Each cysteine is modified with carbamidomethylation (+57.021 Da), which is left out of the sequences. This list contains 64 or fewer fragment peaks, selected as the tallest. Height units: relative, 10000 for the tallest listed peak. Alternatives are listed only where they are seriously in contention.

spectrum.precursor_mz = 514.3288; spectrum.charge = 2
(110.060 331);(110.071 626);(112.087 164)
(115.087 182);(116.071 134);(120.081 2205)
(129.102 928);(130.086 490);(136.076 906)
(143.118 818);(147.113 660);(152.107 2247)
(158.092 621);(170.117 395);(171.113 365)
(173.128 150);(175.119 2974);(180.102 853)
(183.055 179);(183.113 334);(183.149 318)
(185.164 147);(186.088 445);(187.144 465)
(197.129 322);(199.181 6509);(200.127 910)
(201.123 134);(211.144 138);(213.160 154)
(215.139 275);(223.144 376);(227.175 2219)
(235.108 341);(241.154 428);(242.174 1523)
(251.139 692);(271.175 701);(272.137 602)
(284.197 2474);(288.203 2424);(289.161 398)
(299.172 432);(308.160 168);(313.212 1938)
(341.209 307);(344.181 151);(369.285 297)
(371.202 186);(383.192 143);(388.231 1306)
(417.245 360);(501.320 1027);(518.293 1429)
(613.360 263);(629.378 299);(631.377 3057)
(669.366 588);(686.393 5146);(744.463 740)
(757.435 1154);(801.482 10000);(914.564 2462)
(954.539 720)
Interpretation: ILGILTELR (confidence 99%)
PTMs: none
Calculated monoisotopic mass: 1026.6437 Da
Precursor error: -0.7 ppm
Intensity explained: 57%
Observed mass: 1026.643 Da
Order not shown by the fragments: none
Annotation:
- imm(R-17), 112.087
- LG-28 internal, 143.118
- y1-17, 158.092
- LG internal, 171.113
- y1, 175.119
- LT-28 internal, 187.144
- LT-18 internal, 197.129
- a2, 199.181
- LT internal, 215.139
- b2, 227.175
- y4-17^2, 251.139
- y2-17, 271.175
- b3, 284.197
- y2, 288.203
- LTE internal, 344.181
- y3, 417.245
- y4, 518.293
- y5-18, 613.360
- y5, 631.377
- y6, 744.463
- y7, 801.482
- y8, 914.564

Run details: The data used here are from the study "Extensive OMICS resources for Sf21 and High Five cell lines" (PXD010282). Species listed for the study: Spodoptera frugiperda and Trichoplusia ni. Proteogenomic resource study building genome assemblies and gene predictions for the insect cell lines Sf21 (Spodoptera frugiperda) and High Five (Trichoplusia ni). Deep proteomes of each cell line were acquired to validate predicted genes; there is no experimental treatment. Recorded for this sample: strain: Sf21; material: cells; extract: tryptic peptides, high pH reversed-phase prefractionated; method: MaxQuant Andromeda peak list, HCD FTMS. The protease used was trypsin. Where isotope peaks gave a fragment's charge, it was converted to its singly charged m/z.